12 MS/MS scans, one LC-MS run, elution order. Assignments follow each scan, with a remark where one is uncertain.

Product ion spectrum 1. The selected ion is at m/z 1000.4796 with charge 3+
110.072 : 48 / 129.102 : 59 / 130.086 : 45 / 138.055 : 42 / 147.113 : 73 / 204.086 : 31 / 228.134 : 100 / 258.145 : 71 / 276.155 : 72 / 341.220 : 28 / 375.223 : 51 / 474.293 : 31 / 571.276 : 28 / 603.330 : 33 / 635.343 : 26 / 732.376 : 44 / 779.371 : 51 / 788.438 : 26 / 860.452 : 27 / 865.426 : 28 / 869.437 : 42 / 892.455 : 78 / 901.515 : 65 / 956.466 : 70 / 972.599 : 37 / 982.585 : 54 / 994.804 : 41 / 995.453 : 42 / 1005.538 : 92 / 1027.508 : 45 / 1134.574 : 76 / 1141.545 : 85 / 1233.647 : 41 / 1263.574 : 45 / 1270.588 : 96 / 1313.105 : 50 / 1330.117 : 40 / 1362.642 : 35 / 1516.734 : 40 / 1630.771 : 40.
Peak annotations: 147.11 y1 +K, 276.16 y2 +E, 375.22 y3 +V, 474.29 y4 +V, 603.33 y5 +E, 732.38 y6 +E, 869.44 y7 +H, 956.47 y8 +S, 1027.51 y9 +A, 1141.55 y10 +N, 571.28 y10++, 1270.59 y11 +E, 1330.12 y24++, 228.13 b3 +AGV, 341.22 b4 +L, 779.37 b8, 892.46 b9 +L, 1005.54 b10 +I, 1134.57 b11 +E, 1233.65 b12 +V, 1516.73 b15 +N(-nh3)GE, 1630.77 b16 +N, 865.43 b17++ +V, 1263.57 b24++, 1313.11 b25++ +V, 1362.64 b26++ +V, 129.10 y1-H2O, 130.09 y1-NH3, 258.15 y2-H2O, 994.80 precursor-NH3+++, 110.07 imm. H
Hits:
1. AGVLADDHLIEVN(-nh3)GENVENASHEEVVEK: low, 45%
2. AGVLADDHLIEVNGEN(-nh3)VENASHEEVVEK: very low, 25%
Neutral mass: 2998.417 Da

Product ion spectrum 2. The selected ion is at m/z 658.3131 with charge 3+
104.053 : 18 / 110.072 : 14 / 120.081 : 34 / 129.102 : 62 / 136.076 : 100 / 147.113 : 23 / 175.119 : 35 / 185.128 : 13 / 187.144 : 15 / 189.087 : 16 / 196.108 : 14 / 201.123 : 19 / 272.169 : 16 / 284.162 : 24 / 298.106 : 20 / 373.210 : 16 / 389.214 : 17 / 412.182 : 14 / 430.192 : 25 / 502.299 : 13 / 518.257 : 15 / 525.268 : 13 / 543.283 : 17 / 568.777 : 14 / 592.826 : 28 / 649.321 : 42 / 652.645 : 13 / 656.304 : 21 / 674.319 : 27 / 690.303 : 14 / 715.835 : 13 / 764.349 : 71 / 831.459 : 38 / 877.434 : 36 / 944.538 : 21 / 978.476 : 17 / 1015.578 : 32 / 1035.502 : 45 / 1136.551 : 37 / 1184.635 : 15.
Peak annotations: 147.11 y1 +K, 649.32 y4 +C(cam)WR, 764.35 y5 +D, 877.43 y6 +L, 978.48 y7 +T, 1035.50 y8 +G, 518.26 y8++, 1136.55 y9 +T, 568.78 y9++, 715.84 y11++ +MY, 430.19 b4, 543.28 b5 +I, 674.32 b6 +M, 196.11 b2-H2O, 412.18 b4-H2O, 525.27 b5-H2O, 656.30 b6-H2O, 129.10 a1, 652.65 precursor-NH3+++, 373.21 internal TGTL, 104.05 imm. M, 136.08 imm. Y
Hits:
1. (fo)-KGTDIMYTGTLDC(cam)WRK: fairly high, 90%
Calculated mass: 1971.9183 Da | Mass error: -0.4 ppm | Bonds covered: 10 of 15 | Neutral mass: 1971.917 Da

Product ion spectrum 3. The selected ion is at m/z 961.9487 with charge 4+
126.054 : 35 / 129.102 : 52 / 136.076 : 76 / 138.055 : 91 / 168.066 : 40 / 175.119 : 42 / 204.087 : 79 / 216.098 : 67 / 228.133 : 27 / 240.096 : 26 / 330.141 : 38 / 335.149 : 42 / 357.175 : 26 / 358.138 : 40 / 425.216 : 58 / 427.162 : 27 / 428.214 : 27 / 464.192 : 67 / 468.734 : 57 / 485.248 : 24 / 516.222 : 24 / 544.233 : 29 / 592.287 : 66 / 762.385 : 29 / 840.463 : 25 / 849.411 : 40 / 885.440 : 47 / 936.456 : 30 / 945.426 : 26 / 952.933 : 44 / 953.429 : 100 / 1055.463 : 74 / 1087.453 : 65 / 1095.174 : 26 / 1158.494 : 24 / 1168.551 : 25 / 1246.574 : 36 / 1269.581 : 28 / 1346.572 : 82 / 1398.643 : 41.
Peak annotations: 175.12 y1 +R, 335.15 y2 +C(cam), 464.19 y3 +E, 592.29 y4 +K, 762.39 y6 +GL, 425.22 y7++ +S, 936.46 y8 +S, 468.73 y8++, 1087.45 y9 +C(triox), 544.23 y9++, 1158.49 y10 +A, 1346.57 y12 +ST, 216.10 b2 +TN, 330.14 b3 +N, 516.22 b4 +W, 885.44 b7 +VNR, 228.13 internal IN, 357.18 internal NEI, 428.21 internal EINA, 136.08 imm. Y
Hits:
1. TNNWVNRPPTLMEQYNEINAISTAC(triox)SSGLKEC(cam)R: low, 40%
Neutral mass: 3843.766 Da

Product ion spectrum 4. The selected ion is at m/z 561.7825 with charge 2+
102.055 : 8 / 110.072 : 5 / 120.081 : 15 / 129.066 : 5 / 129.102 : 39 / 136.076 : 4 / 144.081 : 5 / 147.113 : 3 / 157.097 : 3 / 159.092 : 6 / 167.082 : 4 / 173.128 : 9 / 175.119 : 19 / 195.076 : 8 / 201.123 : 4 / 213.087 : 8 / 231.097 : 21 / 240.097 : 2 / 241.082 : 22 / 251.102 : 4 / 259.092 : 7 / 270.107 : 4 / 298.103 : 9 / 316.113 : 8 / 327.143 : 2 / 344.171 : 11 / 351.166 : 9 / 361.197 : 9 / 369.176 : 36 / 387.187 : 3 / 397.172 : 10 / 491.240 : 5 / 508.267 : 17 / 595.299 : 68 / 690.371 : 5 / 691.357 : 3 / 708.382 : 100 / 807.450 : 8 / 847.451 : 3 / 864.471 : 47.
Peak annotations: 175.12 y1 +R, 361.20 y2 +W, 508.27 y3 +F, 595.30 y4 +S, 708.38 y5 +L, 807.45 y6 +V, 864.47 y7 +G, 259.09 b2 +EQ(deam), 316.11 b3 +G, 344.17 y2-NH3, 491.24 y3-NH3, 690.37 y5-H2O, 691.36 y5-NH3, 847.45 y7-NH3, 241.08 b2-H2O, 298.10 b3-H2O, 397.17 b4-H2O, 102.06 a1, 231.10 a2, 129.10 internal GV-CO, 157.10 internal GV, 173.13 internal LS-CO, 201.12 internal LS, 120.08 imm. F, 159.09 imm. W
Hits:
1. EQ(deam)GVLSFWR: high, 98%
Calculated mass: 1121.5506 Da | Mass error: -0.1 ppm | Bonds covered: 7 of 8 | Neutral mass: 1121.550 Da

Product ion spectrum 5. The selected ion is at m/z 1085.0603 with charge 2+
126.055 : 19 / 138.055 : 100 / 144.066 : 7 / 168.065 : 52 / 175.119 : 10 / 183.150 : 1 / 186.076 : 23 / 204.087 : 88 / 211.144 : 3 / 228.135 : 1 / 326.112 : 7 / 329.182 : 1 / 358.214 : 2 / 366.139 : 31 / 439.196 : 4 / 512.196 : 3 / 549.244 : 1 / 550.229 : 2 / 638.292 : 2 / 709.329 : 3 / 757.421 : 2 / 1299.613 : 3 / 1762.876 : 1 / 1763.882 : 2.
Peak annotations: 175.12 y1 +R, 326.11 y2 +C(triox), 439.20 y3 +I, 638.29 y5 +AQ, 709.33 y6 +A, 1299.61 y11, 211.14 b2 +IP, 757.42 b8, 549.24 y4-H2O, 550.23 y4-NH3, 183.15 a2
Hits:
1. IPIFSAAGLPHNEIAAQIC(triox)R: low, 40%
Neutral mass: 2168.106 Da

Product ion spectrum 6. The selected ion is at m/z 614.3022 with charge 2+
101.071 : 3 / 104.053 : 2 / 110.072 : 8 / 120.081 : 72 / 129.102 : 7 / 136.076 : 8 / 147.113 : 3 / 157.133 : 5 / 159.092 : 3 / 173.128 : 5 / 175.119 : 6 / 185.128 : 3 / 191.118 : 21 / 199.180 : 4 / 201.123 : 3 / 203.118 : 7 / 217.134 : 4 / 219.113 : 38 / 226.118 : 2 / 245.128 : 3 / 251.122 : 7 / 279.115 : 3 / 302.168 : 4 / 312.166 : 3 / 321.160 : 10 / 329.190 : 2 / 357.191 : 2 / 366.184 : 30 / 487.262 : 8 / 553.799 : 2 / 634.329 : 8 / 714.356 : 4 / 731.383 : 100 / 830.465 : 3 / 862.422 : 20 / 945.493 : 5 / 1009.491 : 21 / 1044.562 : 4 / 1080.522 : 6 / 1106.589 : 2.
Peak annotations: 175.12 y1 +R, 329.19 y3 +GP, 487.26 y5 +SA, 634.33 y6 +F, 731.38 y7 +P, 862.42 y8 +M, 1009.49 y9 +F, 1080.52 y10 +A, 219.11 b2 +FA, 366.18 b3 +F, 312.17 y3-NH3, 714.36 y7-NH3, 357.19 y7-H2O++, 191.12 a2, 217.13 internal PF-CO, 226.12 internal AGP, 245.13 internal PF, 251.12 internal FM-CO, 279.12 internal FM, 104.05 imm. M, 120.08 imm. F
Hits:
1. FAFMPFSAGPR: high, 99%
Calculated mass: 1226.5906 Da | Mass error: -0.7 ppm | Bonds covered: 8 of 10 | Neutral mass: 1226.590 Da

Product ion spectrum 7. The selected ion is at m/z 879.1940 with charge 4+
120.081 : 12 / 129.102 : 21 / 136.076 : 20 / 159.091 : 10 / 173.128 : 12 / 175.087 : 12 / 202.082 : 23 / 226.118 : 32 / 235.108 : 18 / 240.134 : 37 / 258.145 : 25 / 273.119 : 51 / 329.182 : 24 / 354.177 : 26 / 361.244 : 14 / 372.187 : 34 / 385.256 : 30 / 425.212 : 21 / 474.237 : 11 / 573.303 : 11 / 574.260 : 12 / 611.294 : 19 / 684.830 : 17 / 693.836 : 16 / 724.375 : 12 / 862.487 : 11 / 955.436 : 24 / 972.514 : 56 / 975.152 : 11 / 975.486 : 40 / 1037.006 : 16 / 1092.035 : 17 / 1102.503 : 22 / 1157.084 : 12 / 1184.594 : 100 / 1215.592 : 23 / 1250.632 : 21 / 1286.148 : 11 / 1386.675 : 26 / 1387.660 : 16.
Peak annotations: 955.44 y8, 1102.50 y9 +F, 1215.59 y10 +L, 1157.08 y20++, 975.15 y25+++, 258.15 b3 +GSI, 329.18 b4 +A, 129.10 y1-H2O, 1092.04 y19-NH3++, 240.13 b3-H2O, 474.24 b5-H2O, 573.30 b6-H2O, 354.18 internal PQQ, 425.21 internal PQQA, 611.29 internal PQQAW, 724.38 internal PQQAWI, 120.08 imm. F, 136.08 imm. Y, 159.09 imm. W
Hits:
1. GSIAYVPQQAWIQN(deam)GTIKDNILFGSEYDEKK: low, 40%
2. GSIAYVPQQAWIQNGTIKDN(deam)ILFGSEYDEKK: very low, 10%
Neutral mass: 3512.747 Da

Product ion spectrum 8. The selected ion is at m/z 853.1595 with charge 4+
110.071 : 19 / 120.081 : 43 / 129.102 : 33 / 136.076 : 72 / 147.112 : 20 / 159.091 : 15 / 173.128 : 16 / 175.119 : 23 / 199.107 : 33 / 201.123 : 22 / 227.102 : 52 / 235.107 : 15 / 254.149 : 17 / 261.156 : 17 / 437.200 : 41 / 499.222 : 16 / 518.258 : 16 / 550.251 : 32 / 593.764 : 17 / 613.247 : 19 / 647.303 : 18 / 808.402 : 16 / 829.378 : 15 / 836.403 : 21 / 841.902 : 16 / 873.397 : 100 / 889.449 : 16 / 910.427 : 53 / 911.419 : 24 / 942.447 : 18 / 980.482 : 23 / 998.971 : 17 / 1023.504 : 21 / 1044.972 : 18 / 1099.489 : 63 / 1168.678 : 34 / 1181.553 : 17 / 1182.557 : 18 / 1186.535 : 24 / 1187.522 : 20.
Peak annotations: 147.11 y1 +K, 910.43 y9, 1023.50 y10 +I, 1181.55 b10, 841.90 b14++, 1044.97 b17++ +YNE, 129.10 y1-H2O, 136.08 imm. Y, 159.09 imm. W, 1182.56 b10 iso1
Hits:
1. TN(deam)NWVNRPPTLMEQYNEINAISTAC(cam)SSGLK: very low, 25%
2. TNNWVN(deam)RPPTLMEQYNEINAISTAC(cam)SSGLK: very low, 15%
3. TNN(deam)WVNRPPTLMEQYNEINAISTAC(cam)SSGLK: very low, 15%
Neutral mass: 3408.609 Da

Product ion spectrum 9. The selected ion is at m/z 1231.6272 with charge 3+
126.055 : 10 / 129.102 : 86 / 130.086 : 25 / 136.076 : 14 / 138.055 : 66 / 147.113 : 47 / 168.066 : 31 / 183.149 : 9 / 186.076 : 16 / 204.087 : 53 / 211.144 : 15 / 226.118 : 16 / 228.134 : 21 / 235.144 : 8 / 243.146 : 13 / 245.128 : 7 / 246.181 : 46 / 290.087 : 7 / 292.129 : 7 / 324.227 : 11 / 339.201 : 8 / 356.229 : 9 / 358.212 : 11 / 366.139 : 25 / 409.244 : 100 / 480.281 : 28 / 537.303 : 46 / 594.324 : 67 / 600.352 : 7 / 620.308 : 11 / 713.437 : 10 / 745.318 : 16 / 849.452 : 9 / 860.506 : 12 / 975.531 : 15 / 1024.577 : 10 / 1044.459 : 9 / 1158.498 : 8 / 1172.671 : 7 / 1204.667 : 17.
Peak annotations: 147.11 y1 +K, 246.18 y2 +V, 409.24 y3 +Y, 480.28 y4 +A, 537.30 y5 +G, 594.32 y6 +G, 745.32 y7 +C(triox), 1044.46 y10 +GIE, 228.13 b2 +LN, 356.23 b3 +K, 600.35 b5 +PF, 713.44 b6 +L, 860.51 b7 +F, 975.53 b8 +D, 1204.67 b10 +TK, 129.10 y1-H2O, 130.09 y1-NH3, 339.20 b3-NH3, 183.15 internal PL-CO, 211.14 internal PL, 243.15 internal NK, 245.13 internal PF, 292.13 internal QY, 324.23 internal PLI, 358.21 internal PFL, 620.31 internal PFLFD, 136.08 imm. Y
Hits:
1. LNKPFLFDTKPLIVQYEVNFQNGIEC(triox)GGAYVK: fairly high, 90%
Calculated mass: 3691.8596 Da | Mass error: +0.0 ppm | Bonds covered: 15 of 31 | Neutral mass: 3691.860 Da

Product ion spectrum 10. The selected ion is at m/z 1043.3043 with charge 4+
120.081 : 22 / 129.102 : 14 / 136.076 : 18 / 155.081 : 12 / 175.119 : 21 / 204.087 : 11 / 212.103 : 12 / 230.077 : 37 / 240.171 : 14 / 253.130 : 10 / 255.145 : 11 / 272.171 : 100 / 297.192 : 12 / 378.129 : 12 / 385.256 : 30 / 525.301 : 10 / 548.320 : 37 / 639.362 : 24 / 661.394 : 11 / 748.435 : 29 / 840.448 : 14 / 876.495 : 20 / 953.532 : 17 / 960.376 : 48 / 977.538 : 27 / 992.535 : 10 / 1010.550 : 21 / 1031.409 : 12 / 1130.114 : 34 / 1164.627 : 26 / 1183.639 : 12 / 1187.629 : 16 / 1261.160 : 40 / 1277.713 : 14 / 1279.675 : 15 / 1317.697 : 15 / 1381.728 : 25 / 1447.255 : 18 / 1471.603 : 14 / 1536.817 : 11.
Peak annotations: 175.12 y1 +R, 272.17 y2 +P, 385.26 y3 +I, 548.32 y4 +Y, 661.39 y5 +I, 748.44 y6 +S, 876.50 y7 +Q, 977.54 y8 +T, 1279.68 y11 +SSQ, 1130.11 y20++, 1187.63 y21++ +D, 1261.16 y22++ +F, 1317.70 y23++ +I, 1381.73 y25++ +GA, 1447.26 y26++ +M, 525.30 b5, 840.45 b8 +SVE, 953.53 b9 +L, 1010.55 b10 +G, 1164.63 b12 +PG, 1277.71 b13 +I, 639.36 b13++, 1536.82 b16 +MGA, 1183.64 b23++, 255.15 y2-NH3, 992.54 b10-H2O, 155.08 internal GP, 212.10 internal GPG, 120.08 imm. F, 136.08 imm. Y
Hits:
1. (fo)-TGKPLSVELGPGIMGAIFDGIQRPLSDISSQTQSIYIPR: medium, 80%
Neutral mass: 4169.188 Da

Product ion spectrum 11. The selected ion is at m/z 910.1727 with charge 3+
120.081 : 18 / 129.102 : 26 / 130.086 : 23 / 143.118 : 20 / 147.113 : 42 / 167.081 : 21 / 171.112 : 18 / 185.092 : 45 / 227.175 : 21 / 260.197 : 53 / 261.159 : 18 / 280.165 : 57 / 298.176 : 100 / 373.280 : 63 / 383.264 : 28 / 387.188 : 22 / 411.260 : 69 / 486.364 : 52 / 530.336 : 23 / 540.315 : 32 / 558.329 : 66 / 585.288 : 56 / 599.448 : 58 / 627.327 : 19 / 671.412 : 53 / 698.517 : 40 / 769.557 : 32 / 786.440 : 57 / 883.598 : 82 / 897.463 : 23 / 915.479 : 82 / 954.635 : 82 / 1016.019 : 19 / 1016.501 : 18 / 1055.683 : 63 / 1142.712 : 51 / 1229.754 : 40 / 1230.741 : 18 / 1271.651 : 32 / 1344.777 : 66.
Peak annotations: 147.11 y1 +K, 260.20 y2 +L, 373.28 y3 +L, 486.36 y4 +L, 599.45 y5 +L, 698.52 y6 +V, 769.56 y7 +A, 883.60 y8 +N, 954.64 y9 +A, 1055.68 y10 +T, 1142.71 y11 +S, 1229.75 y12 +S, 1344.78 y13 +D, 185.09 b2 +PS, 298.18 b3 +I, 411.26 b4 +L, 558.33 b5 +F, 671.41 b6 +L, 786.44 b7 +D, 915.48 b8 +E, 1271.65 b12, 129.10 y1-H2O, 130.09 y1-NH3, 167.08 b2-H2O, 280.17 b3-H2O, 540.32 b5-H2O, 897.46 b8-H2O, 383.26 a4, 530.34 a5, 143.12 internal GL-CO, 171.11 internal GL, 227.18 internal IL, 261.16 internal LF, 387.19 internal TGLD, 585.29 internal PTTGLD, 120.08 imm. F
Hits:
1. PSILFLDEPTTGLDSSTANAVLLLLK: high, 99%
Calculated mass: 2727.4946 Da | Mass error: +0.6 ppm | Bonds covered: 21 of 25 | Neutral mass: 2727.496 Da

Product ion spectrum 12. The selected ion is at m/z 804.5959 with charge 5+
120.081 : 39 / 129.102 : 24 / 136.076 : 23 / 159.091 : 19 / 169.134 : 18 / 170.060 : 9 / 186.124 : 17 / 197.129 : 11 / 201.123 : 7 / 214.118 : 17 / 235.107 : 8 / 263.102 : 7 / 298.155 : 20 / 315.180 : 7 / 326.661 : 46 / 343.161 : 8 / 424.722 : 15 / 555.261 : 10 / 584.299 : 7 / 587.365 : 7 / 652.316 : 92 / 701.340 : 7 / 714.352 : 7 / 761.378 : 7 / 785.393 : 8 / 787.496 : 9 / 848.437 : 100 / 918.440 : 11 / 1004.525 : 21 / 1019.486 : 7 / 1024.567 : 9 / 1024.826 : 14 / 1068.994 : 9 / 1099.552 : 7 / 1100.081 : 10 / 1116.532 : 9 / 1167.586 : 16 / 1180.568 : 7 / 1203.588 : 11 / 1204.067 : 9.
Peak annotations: 555.26 y5, 652.32 y6 +P, 326.66 y6++, 848.44 y8 +PV, 424.72 y8++, 1004.53 y10 +GV, 1167.59 y11 +Y, 584.30 y11++, 1068.99 y19++, 1203.59 y22++ +GLV, 315.18 b2 +WK, 714.35 b6, 785.39 b7 +A, 1116.53 b10 +TTE, 701.34 b13++ +VAD, 298.16 b2-NH3, 169.13 internal VP-CO, 186.12 internal KG, 197.13 internal VP, 214.12 internal NV, 343.16 internal ENV, 120.08 imm. F, 136.08 imm. Y, 159.09 imm. W
Hits:
1. WKGENVATTEVADIVGLVDFVEEVNVYGVPVPGHEGR with a calcium ion in place of two protons (+37.947 Da); the site is not settled: low, 40%
Neutral mass: 4017.943 Da

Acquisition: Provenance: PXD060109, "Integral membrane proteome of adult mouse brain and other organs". This one is from Mus musculus. Conditions of this sample: genotype: wild type; material: kidney; extract: integral membrane fraction (carbonate-extracted); time: adult. The peptides result from digestion with trypsin.